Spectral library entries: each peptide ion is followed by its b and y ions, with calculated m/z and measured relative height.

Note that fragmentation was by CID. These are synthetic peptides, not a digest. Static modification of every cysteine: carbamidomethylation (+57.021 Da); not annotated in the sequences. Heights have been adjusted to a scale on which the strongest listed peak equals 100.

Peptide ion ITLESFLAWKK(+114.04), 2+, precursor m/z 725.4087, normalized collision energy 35
[215.139,3.0] (b2)
[261.156,22.0] (y1)
[328.223,2.0] (b3)
[389.251,45.0] (y2)
[457.266,9.0] (b4)
[497.279,2.0] (y7(2+))
[544.298,7.0] (b5)
[561.801,4.0] (y8(2+))
[575.330,88.0] (y3)
[618.343,33.0] (y9(2+))
[646.367,100.0] (y4)
[668.867,33.0] (y10(2+))
[691.366,15.0] (b6)
[759.451,57.0] (y5)
[804.450,11.0] (b7)
[875.487,17.0] (b8)
[906.520,31.0] (y6)
[993.552,46.0] (y7)
[1061.567,16.0] (b9)
[1122.594,20.0] (y8)
[1189.662,6.0] (b10)
[1235.678,11.0] (y9)
[1336.726,2.0] (y10)

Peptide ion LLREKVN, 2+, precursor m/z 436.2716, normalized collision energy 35
[133.061,10.4] (y1)
[227.175,4.2] (b2)
[232.129,6.2] (y2)
[320.711,6.2] (b5(2+))
[360.224,4.2] (y3)
[370.245,100.0] (b6(2+))
[379.730,20.8] (y6(2+))
[383.277,4.2] (b3)
[512.319,6.2] (b4)
[640.414,33.3] (b5)
[645.368,8.3] (y5)
[739.482,29.2] (b6)
[758.452,2.1] (y6)

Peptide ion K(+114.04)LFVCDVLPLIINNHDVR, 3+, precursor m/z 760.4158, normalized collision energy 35
[252.152,1.0] (b3(2+))
[263.640,2.0] (y4(2+))
[274.187,40.0] (y2)
[301.687,3.0] (b4(2+))
[320.662,2.0] (y5(2+))
[356.229,27.0] (b2)
[377.683,3.0] (y6(2+))
[389.214,7.0] (y3)
[434.225,5.0] (y7(2+))
[439.215,4.0] (b6(2+))
[488.750,15.0] (b7(2+))
[490.767,8.0] (y8(2+))
[503.298,35.0] (b3)
[526.273,10.0] (y4)
[545.292,5.0] (b8(2+))
[547.309,9.0] (y9(2+))
[593.818,19.0] (b9(2+))
[595.836,77.0] (y10(2+))
[602.366,26.0] (b4)
[640.316,16.0] (y5)
[650.360,17.0] (b10(2+))
[652.378,17.0] (y11(2+))
[701.912,14.0] (y12(2+))
[706.902,17.0] (b11(2+))
[754.359,9.0] (y6)
[763.444,1.0] (b12(2+))
[820.466,5.0] (b13(2+))
[839.441,54.0] (y14(2+))
[867.443,49.0] (y7)
[877.424,14.0] (b6)
[888.975,51.0] (y15(2+))
[946.017,10.0] (b15(2+))
[962.509,100.0] (y16(2+))
[976.492,27.0] (b7)
[980.527,28.0] (y8)
[1003.530,49.0] (b16(2+))
[1019.051,20.0] (y17(2+))
[1053.064,10.0] (b17(2+))
[1089.576,47.0] (b8)
[1093.611,7.0] (y9)
[1186.629,1.0] (b9)
[1190.664,69.0] (y10)
[1299.713,8.0] (b10)
[1303.748,10.0] (y11)
[1402.817,1.0] (y12)
[1412.797,5.0] (b11)
[1525.881,3.0] (b12)

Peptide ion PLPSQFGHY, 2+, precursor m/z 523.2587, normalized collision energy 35
[182.081,2.0] (y1)
[211.144,24.0] (b2)
[319.140,1.0] (y2)
[376.162,2.0] (y3)
[418.190,41.0] (y7(2+))
[432.722,5.0] (b8(2+))
[474.732,3.0] (y8(2+))
[670.356,1.0] (b6)
[738.321,2.0] (y6)
[835.373,100.0] (y7)

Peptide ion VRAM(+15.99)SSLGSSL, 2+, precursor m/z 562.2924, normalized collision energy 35
[219.134,35.4] (y2)
[256.177,8.3] (b2)
[306.166,8.3] (y3)
[327.214,18.8] (b3)
[363.187,10.4] (y4)
[381.202,4.2] (b7(2+))
[409.713,10.4] (b8(2+))
[453.229,16.7] (b9(2+))
[474.249,33.3] (b4)
[476.271,25.0] (y5)
[496.745,54.2] (b10(2+))
[512.758,12.5] (y10(2+))
[648.313,27.1] (b6)
[650.336,12.5] (y7)
[761.397,91.7] (b7)
[797.371,2.1] (y8)
[818.419,47.9] (b8)
[868.408,14.6] (y9)
[905.451,100.0] (b9)
[992.483,12.5] (b10)

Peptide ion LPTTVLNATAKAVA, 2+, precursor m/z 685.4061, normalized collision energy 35
[312.192,1.0] (b3)
[388.255,3.0] (y4)
[413.239,2.0] (b4)
[459.293,2.0] (y5)
[512.308,10.0] (b5)
[555.830,5.0] (b11(2+))
[560.340,4.0] (y6)
[591.348,85.0] (b12(2+))
[625.392,6.0] (b6)
[628.864,4.0] (y13(2+))
[631.377,20.0] (y7)
[640.882,100.0] (b13(2+))
[739.435,3.0] (b7)
[745.420,7.0] (y8)
[810.472,4.0] (b8)
[858.504,13.0] (y9)
[911.520,4.0] (b9)
[957.573,2.0] (y10)
[982.557,10.0] (b10)
[1058.620,2.0] (y11)
[1110.652,6.0] (b11)
[1159.668,2.0] (y12)
[1181.689,20.0] (b12)

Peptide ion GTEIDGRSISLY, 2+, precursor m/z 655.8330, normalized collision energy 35
[288.119,15.9] (b3)
[295.165,12.5] (y2)
[382.197,12.5] (y3)
[398.222,1.1] (y7(2+))
[401.203,17.0] (b4)
[465.238,3.4] (b9(2+))
[495.281,3.4] (y4)
[508.754,17.0] (b10(2+))
[512.277,18.2] (y9(2+))
[516.230,2.3] (b5)
[565.296,65.9] (b11(2+))
[573.251,2.3] (b6)
[576.798,14.8] (y10(2+))
[582.313,5.7] (y5)
[627.322,10.2] (y11(2+))
[729.353,11.4] (b7)
[738.414,5.7] (y6)
[795.436,6.8] (y7)
[816.385,2.3] (b8)
[910.463,100.0] (y8)
[929.469,43.2] (b9)
[1016.501,28.4] (b10)
[1023.547,23.9] (y9)
[1129.585,20.5] (b11)
[1152.589,3.4] (y10)

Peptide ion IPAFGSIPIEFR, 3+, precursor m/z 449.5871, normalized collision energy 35
[322.187,6.0] (y2)
[331.187,100.0] (y5(2+))
[431.245,2.0] (y7(2+))
[451.230,2.0] (y3)
[564.314,9.0] (y4)
[661.367,13.0] (y5)
[686.387,22.0] (b7)

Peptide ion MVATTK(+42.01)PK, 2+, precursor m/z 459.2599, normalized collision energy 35
[231.116,33.0] (b2)
[244.166,4.0] (y2)
[258.163,1.0] (y4(2+))
[302.153,7.0] (b3)
[393.740,2.0] (y7(2+))
[403.201,7.0] (b4)
[414.271,4.0] (y3)
[515.319,8.0] (y4)
[616.366,15.0] (y5)
[674.354,3.0] (b6)
[687.404,100.0] (y6)
[771.407,2.0] (b7)
[786.472,5.0] (y7)

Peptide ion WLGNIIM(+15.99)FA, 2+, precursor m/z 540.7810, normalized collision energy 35
[237.123,33.0] (y2)
[300.171,2.0] (b2)
[357.192,2.0] (b3)
[384.159,51.0] (y3)
[471.235,7.0] (b4)
[497.243,100.0] (y4)
[584.319,56.0] (b5)
[610.327,5.0] (y5)
[697.403,44.0] (b6)
[724.370,2.0] (y6)
[844.439,61.0] (b7)
[991.507,10.0] (b8)

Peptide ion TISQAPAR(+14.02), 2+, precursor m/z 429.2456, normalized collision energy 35
[189.135,3.0] (y1)
[215.139,32.0] (b2)
[302.171,6.0] (b3)
[322.180,19.0] (y6(2+))
[357.224,14.0] (y3)
[378.722,1.0] (y7(2+))
[501.267,7.0] (b5)
[556.320,8.0] (y5)
[643.352,100.0] (y6)